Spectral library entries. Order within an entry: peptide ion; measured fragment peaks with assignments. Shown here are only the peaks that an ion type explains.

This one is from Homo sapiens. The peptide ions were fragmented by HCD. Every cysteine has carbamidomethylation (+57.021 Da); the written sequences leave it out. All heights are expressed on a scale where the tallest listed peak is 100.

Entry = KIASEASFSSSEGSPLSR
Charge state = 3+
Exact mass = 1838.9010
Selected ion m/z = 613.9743
(120.081,37) [Imm-F]  (201.123,6) [int LS]  (236.646,12) [y4++]  (262.151,10) [y2]  (375.236,6) [y3]  (407.705,5) [y8-H2O++]  (472.289,48) [y4]  (559.318,20) [y5]  (598.328,10) [y6-H2O]  (600.334,5) [b6]
(616.341,100) [y6]  (669.359,15) [b7-H2O]  (687.369,24) [b7]  (745.385,38) [y7]  (832.415,27) [y8]  (834.434,20) [b8]  (903.452,6) [b9-H2O]  (919.442,11) [y9]  (921.457,11) [b9]  (990.486,6) [b10-H2O]
(1006.480,12) [y10]
Confidence: 0.99

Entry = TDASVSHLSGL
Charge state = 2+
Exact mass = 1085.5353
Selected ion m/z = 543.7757
(132.102,10) [y1]  (189.087,38) [a2]  (189.124,14) [y2]  (217.082,100) [b2]  (225.098,9) [int SH]  (288.119,17) [b3]  (338.182,14) [int SHL]  (357.139,9) [b4-H2O]  (411.197,9) [int SVSH]  (526.301,13) [y5]
(595.320,23) [y6-H2O]  (613.330,28) [y6]  (712.397,17) [y7]  (799.431,26) [y8]  (811.403,15) [b8]  (870.468,39) [y9]
Confidence: 0.99